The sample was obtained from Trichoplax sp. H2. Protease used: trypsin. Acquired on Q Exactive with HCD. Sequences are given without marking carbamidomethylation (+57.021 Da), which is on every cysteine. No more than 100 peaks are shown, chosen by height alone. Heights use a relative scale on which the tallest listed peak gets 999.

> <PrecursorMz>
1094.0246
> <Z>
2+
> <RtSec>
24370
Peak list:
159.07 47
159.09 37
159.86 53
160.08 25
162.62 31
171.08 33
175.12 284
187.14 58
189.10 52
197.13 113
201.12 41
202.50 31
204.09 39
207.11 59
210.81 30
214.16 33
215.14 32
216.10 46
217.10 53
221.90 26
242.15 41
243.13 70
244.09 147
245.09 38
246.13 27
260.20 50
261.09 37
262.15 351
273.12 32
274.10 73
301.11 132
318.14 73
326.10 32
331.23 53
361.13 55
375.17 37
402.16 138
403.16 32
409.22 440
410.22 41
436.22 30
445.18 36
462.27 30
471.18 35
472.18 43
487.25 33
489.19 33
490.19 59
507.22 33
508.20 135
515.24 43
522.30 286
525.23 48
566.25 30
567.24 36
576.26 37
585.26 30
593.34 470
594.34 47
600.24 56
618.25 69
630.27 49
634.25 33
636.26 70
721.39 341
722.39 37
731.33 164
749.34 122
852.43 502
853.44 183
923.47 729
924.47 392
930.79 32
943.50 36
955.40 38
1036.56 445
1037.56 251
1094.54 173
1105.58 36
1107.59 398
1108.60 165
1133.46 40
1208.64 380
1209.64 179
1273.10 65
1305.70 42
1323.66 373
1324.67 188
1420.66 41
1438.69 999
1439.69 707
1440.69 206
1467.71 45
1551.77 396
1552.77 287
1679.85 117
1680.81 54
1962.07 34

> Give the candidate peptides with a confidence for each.
FSTGDQIDDTALAMQALFSR, firm

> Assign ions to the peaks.
159.07 is internal TG, 175.12 is y1, 207.11 is a2, 214.16 is internal QI-CO, 216.10 is internal DQ-CO, 217.10 is b2-H2O, 242.15 is internal QI, 244.09 is internal DQ, 262.15 is y2, 274.10 is internal TGD, 301.11 is internal GDQ, 318.14 is b3-H2O, 361.13 is internal STGD, 375.17 is b4-H2O, 402.16 is internal TGDQ, 403.16 is internal TGDQ isotope, 409.22 is y3, 410.22 is y3 isotope, 490.19 is b5-H2O, 508.20 is b5, 522.30 is y4, 593.34 is y5, 594.34 is y5 isotope, 618.25 is b6-H2O, 636.26 is b6, 721.39 is y6, 731.33 is b7-H2O, 749.34 is b7, 852.43 is y7, 853.44 is y7 isotope, 923.47 is y8, 924.47 is y8 isotope, 1036.56 is y9, 1037.56 is y9 isotope, 1107.59 is y10, 1108.60 is y10 isotope, 1133.46 is b11-H2O, 1208.64 is y11, 1209.64 is y11 isotope, 1323.66 is y12, 1324.67 is y12 isotope, 1420.66 is y13-H2O, 1438.69 is y13, 1439.69 is y13 isotope, 1440.69 is y13 2nd isotope, 1551.77 is y14, 1552.77 is y14 isotope, 1679.85 is y15

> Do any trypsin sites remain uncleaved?
No missed sites.

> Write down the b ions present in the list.
b5, b6 and b7.

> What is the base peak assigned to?
The ion y13 gives the peak at m/z 1438.69; it corresponds to the last 13 residues (DDTALAMQALFSR), charge 1+.

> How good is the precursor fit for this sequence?
From the calculated m/z, 1094.0230, an error of +1.5 ppm follows.